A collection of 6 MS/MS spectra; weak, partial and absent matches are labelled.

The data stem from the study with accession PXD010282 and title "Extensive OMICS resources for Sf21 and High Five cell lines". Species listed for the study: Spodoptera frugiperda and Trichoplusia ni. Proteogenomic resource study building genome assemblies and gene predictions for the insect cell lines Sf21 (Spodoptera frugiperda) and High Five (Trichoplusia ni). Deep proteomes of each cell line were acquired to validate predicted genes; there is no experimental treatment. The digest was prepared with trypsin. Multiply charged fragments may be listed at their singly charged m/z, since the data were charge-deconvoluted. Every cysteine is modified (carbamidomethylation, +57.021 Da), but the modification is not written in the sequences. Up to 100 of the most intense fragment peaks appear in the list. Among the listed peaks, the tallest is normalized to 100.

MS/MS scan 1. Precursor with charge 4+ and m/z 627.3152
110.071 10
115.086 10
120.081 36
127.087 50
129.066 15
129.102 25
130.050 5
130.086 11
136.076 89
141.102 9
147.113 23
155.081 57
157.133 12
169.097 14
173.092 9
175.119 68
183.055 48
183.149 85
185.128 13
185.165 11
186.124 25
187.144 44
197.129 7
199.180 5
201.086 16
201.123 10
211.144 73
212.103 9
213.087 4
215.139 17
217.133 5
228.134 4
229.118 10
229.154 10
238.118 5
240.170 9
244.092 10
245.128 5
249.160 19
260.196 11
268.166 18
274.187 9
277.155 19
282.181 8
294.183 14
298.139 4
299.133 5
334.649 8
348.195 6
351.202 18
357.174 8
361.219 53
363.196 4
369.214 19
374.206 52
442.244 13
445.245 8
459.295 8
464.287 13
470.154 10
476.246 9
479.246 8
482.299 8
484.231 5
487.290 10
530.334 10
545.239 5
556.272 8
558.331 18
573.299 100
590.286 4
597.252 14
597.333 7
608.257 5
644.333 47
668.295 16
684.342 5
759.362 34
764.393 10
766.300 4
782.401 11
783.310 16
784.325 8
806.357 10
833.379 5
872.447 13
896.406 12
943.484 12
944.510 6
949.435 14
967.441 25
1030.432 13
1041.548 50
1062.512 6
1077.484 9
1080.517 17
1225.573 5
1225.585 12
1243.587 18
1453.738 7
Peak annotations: 127.087 [a2] | 136.076 [Imm-Y] | 155.081 [b2] | 175.119 [y1] | 240.170 [a3] | 268.166 [b3] | 274.187 [y2] | 282.181 [APL internal] | 298.139 [EAP internal] | 299.133 [y5 2+] | 334.649 [y6 2+] | 348.195 [YLA internal] | 351.202 [b4-H2O] | 357.174 [IDQ internal] | 361.219 [y3] | 369.214 [b4] | 374.206 [PLY internal] | 445.245 [APLY internal] | 464.287 [b5-H2O] | 482.299 [b5] | 484.231 [y9 2+] | 487.290 [PLYL internal] | 558.331 [PLYLA internal] | 597.252 [y5] | 597.333 [b6] | 668.295 [y6] | 764.393 [b8-H2O] | 766.300 [y7-NH3] | 782.401 [b8] | 783.310 [y7] | 896.406 [y8] | 949.435 [y9-H2O] | 967.441 [y9] | 1062.512 [y10-H2O] | 1080.517 [y10] | 1225.573 [y11-H2O] | 1243.587 [y11] | 1453.738 [y13]
Sequences that fit:
1) GPLTIDQGAEAPLYLALDAPDSVR with an aluminium ion in place of three protons (+23.958 Da) (unlocalised) | 0.90

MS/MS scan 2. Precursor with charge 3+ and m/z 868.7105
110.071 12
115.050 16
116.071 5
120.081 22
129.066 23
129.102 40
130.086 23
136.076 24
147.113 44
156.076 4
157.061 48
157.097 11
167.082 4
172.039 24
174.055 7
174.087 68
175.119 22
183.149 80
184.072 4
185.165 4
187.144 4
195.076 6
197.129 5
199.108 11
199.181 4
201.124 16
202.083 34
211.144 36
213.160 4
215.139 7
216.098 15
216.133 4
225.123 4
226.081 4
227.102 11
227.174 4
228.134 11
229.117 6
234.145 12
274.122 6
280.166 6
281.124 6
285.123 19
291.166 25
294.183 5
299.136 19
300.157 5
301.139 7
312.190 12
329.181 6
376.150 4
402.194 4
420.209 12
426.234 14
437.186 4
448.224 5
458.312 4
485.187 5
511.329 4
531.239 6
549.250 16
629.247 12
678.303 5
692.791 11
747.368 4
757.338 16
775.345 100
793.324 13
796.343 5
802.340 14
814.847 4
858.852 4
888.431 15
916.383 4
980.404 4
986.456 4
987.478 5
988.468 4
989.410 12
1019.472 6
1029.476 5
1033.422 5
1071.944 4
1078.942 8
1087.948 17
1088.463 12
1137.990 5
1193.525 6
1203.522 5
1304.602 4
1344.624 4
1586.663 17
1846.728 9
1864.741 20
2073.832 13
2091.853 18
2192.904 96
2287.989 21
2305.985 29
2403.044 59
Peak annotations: 129.102 [y1-H2O] | 130.086 [y1-NH3] | 147.113 [y1] | 174.087 [a2] | 183.149 [PL-CO internal] | 184.072 [b2-H2O] | 187.144 [LT-CO internal] | 197.129 [LT-H2O internal] | 199.108 [PE-CO internal] | 201.124 [LS internal] | 202.083 [b2] | 211.144 [PL internal] | 215.139 [LT internal] | 216.098 [TN internal] | 216.133 [y2-H2O] | 227.102 [PE internal] | 228.134 [NI internal] | 234.145 [y2] | 281.124 [b3-H2O] | 291.166 [y3] | 294.183 [PLT-H2O internal] | 299.136 [b3] | 312.190 [PLT internal] | 329.181 [LTN internal] | 402.194 [y4-H2O] | 420.209 [y4] | 426.234 [PLTN internal] | 485.187 [PEEE internal] | 531.239 [y5-H2O] | 549.250 [y5] | 678.303 [y6] | 757.338 [y7-H2O] | 775.345 [y7] | 793.324 [y14-NH3 2+] | 888.431 [y8] | 980.404 [y17-H2O 2+] | 989.410 [y17 2+] | 1019.472 [y9] | 1087.948 [y19-H2O 2+] | 1193.525 [y21-NH3 2+] | 1846.728 [y16-H2O] | 1864.741 [y16] | 2073.832 [y18-H2O] | 2091.853 [y18] | 2192.904 [y19] | 2287.989 [y20-H2O] | 2305.985 [y20] | 2403.044 [y21]
Sequences that fit:
1) NSPLTNIMMSELSEMIPEEEGSK, carrying a calcium ion in place of two protons (+37.947 Da) at an undetermined site | 0.90

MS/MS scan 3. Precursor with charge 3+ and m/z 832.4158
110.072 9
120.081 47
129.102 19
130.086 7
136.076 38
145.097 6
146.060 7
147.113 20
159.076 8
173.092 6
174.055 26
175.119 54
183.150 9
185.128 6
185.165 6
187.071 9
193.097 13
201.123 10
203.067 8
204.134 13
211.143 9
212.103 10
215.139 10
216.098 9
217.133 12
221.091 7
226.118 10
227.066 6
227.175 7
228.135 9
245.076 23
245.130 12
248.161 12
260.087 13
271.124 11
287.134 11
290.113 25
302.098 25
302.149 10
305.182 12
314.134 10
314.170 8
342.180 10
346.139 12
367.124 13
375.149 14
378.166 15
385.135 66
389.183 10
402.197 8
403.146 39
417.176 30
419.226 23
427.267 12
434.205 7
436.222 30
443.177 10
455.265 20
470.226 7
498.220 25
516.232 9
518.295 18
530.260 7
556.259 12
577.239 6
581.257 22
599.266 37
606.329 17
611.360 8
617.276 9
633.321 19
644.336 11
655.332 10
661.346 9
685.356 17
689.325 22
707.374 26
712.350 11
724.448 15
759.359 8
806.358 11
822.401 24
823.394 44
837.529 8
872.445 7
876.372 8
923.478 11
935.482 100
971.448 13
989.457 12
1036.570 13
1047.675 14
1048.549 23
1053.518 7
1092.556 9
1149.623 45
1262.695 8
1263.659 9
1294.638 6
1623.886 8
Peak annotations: 120.081 [Imm-F] | 129.102 [y1-H2O] | 130.086 [y1-NH3] | 145.097 [a2] | 147.113 [y1] | 173.092 [b2] | 204.134 [y2] | 260.087 [SDG internal] | 302.149 [b3-H2O] | 305.182 [y3] | 314.134 [PTD internal] | 402.197 [y4-NH3] | 417.176 [b4-NH3] | 419.226 [y4] | 434.205 [b4] | 443.177 [PTDE internal] | 518.295 [y5] | 556.259 [PTDEL internal] | 633.321 [y6] | 655.332 [PTDELV internal] | 806.358 [y7-NH3] | 823.394 [y7] | 876.372 [b8] | 923.478 [y17-H2O 2+] | 971.448 [b9-H2O] | 989.457 [b9] | 1092.556 [y10] | 1294.638 [y12]
Sequences that fit:
1) ATFNPTDELVLSDGVLW[Trp->Kynurenin]DVNTGK | 0.90

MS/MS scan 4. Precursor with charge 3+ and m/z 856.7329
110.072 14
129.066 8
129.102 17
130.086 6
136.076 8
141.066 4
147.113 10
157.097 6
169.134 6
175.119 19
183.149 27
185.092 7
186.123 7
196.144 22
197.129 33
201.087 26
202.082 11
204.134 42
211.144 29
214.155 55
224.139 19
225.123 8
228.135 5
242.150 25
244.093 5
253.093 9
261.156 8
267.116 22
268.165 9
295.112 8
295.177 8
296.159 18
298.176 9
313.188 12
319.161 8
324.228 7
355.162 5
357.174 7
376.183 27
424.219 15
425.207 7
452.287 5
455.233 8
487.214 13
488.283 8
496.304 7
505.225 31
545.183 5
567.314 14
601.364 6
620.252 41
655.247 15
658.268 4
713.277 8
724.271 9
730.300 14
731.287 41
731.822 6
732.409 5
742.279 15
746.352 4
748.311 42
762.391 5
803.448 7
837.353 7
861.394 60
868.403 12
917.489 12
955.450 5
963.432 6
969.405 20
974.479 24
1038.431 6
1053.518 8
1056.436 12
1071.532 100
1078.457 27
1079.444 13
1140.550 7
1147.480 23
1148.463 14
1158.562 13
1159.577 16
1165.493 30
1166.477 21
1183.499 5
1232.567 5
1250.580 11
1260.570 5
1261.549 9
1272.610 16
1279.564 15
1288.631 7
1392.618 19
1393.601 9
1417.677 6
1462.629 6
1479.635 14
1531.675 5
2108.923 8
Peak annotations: 110.072 [Imm-H] | 129.102 [y1-H2O] | 130.086 [y1-NH3] | 147.113 [y1] | 157.097 [PS-CO internal] | 183.149 [PL-CO internal] | 185.092 [PS internal] | 186.123 [y2-H2O] | 201.087 [AE internal] | 202.082 [NS internal] | 204.134 [y2] | 211.144 [PL internal] | 214.155 [a2] | 224.139 [b2-H2O] | 225.123 [b2-NH3] | 228.135 [LN internal] | 242.150 [b2] | 244.093 [QD internal] | 295.177 [b3-H2O] | 296.159 [b3-NH3] | 298.176 [SPL internal] | 313.188 [b3] | 319.161 [y3] | 324.228 [PLI internal] | 357.174 [IQD internal] | 376.183 [y4] | 424.219 [b4-H2O] | 425.207 [b4-NH3] | 452.287 [PLIQ internal] | 487.214 [y5-H2O] | 505.225 [y5] | 567.314 [PLIQD internal] | 620.252 [y6] | 655.247 [PSHW[Dioxidation]D internal] | 730.300 [y7-H2O] | 731.287 [y7-NH3] | 742.279 [PSHW[Dioxidation]DS internal] | 746.352 [b7-NH3] | 748.311 [y7] | 861.394 [y8] | 963.432 [b8-H2O] | 974.479 [y9] | 1053.518 [y10-H2O] | 1071.532 [y10] | 1078.457 [b9-H2O] | 1079.444 [b9-NH3] | 1140.550 [y11-H2O] | 1158.562 [y11] | 1165.493 [b10-H2O] | 1166.477 [b10-NH3] | 1183.499 [b10] | 1272.610 [y12] | 1279.564 [b11-NH3] | 1392.618 [b12-H2O] | 1393.601 [b12-NH3]
Sequences that fit:
1) QLAEPSHW[Dioxidation]DSLNSPLIQDEGDGK | 0.90

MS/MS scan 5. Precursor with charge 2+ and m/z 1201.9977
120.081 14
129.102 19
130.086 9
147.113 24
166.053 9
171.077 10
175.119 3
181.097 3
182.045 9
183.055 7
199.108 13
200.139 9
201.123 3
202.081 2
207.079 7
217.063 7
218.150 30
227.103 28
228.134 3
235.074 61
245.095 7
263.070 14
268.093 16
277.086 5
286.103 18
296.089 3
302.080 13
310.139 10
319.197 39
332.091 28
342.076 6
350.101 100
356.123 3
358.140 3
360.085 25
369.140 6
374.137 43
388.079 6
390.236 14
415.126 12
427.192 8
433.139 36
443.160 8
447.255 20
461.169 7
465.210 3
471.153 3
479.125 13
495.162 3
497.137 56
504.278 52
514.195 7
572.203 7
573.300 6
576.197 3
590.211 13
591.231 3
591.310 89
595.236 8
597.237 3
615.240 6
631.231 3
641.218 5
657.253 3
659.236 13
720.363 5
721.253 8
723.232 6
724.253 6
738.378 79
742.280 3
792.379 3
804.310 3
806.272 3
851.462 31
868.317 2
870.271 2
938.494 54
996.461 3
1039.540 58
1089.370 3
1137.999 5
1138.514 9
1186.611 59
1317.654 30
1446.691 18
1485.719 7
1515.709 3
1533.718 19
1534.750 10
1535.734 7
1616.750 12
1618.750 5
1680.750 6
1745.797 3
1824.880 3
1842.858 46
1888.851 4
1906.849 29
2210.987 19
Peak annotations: 120.081 [Imm-F] | 129.102 [y1-H2O] | 130.086 [y1-NH3] | 147.113 [y1] | 199.108 [PE-CO internal] | 200.139 [y2-H2O] | 201.123 [y2-NH3] | 202.081 [SGG internal] | 207.079 [M[Oxidation]S-CO internal] | 217.063 [M[Oxidation]S-H2O internal] | 218.150 [y2] | 227.103 [PE internal] | 235.074 [M[Oxidation]S internal] | 277.086 [EM[Oxidation] internal] | 319.197 [y3] | 374.137 [PEM[Oxidation] internal] | 390.236 [y4] | 447.255 [y5] | 461.169 [PEM[Oxidation]S internal] | 479.125 [b4-H2O] | 497.137 [b4] | 504.278 [y6] | 573.300 [y7-H2O] | 590.211 [PEM[Oxidation]SE internal] | 591.310 [y7] | 720.363 [y8-H2O] | 721.253 [PEM[Oxidation]SEM internal] | 723.232 [b6] | 738.378 [y8] | 806.272 [b7-CH4SO] | 851.462 [y9] | 870.271 [b7] | 938.494 [y10] | 1039.540 [y11] | 1186.611 [y12] | 1317.654 [y13] | 1446.691 [y14] | 1515.709 [y15-H2O] | 1533.718 [y15] | 1680.750 [y16] | 1745.797 [y17-CH4SO] | 1842.858 [y18-CH4SO] | 1888.851 [y18-H2O] | 1906.849 [y18]
Sequences that fit:
1) MSDM[Dioxidation]PEM[Oxidation]SEMFTSLFSGGATAK | 0.80
2) M[Dioxidation]SDMPEM[Oxidation]SEMFTSLFSGGATAK | 0.05

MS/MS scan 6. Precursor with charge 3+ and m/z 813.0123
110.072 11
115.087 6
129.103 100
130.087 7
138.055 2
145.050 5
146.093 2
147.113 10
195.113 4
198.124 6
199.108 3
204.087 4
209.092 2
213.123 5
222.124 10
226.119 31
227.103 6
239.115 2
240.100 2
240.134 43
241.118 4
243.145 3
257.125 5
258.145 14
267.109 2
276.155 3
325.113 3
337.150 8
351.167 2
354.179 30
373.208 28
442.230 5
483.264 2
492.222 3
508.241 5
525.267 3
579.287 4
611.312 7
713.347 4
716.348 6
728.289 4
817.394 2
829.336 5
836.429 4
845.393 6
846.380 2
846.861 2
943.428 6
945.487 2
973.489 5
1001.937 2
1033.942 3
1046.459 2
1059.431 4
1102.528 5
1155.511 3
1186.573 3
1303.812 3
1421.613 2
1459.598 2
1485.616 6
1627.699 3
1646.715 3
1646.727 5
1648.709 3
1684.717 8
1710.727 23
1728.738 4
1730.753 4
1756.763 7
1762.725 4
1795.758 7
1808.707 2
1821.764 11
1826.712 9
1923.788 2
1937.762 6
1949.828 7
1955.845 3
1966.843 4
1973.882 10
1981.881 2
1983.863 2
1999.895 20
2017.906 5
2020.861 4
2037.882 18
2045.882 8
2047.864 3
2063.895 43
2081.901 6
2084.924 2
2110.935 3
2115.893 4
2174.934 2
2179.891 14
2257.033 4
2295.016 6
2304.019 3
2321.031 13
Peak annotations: 110.072 [Imm-H] | 129.103 [y1-H2O] | 130.087 [y1-NH3] | 147.113 [y1] | 240.134 [b2-H2O] | 241.118 [b2-NH3] | 258.145 [b2] | 276.155 [y2] | 354.179 [PQQ internal] | 373.208 [y3] | 442.230 [y4-H3PO4] | 483.264 [b4] | 492.222 [PQHE internal] | 579.287 [PQQPQ internal] | 611.312 [b5] | 716.348 [PQQPQH internal] | 728.289 [y6] | 829.336 [y7] | 836.429 [b7] | 846.380 [b14-H2O 2+] | 846.861 [b14-NH3 2+] | 945.487 [a8] | 973.489 [b8] | 1059.431 [y9] | 1102.528 [b9] | 1728.738 [y15-H3PO4] | 1762.725 [y15-CH4SO] | 1808.707 [y15-H2O] | 1826.712 [y15] | 1937.762 [y16-NH3] | 1966.843 [b17-H3PO4] | 2063.895 [b18-H3PO4] | 2081.901 [y18-H3PO4] | 2115.893 [y18-CH4SO] | 2179.891 [y18]
Sequences that fit:
1) KEPQQPQHEM[Oxidation]ETETSTS[Phospho]PEK | 0.90
2) KEPQQPQHEM[Oxidation]ETETS[Phospho]TSPEK | 0.05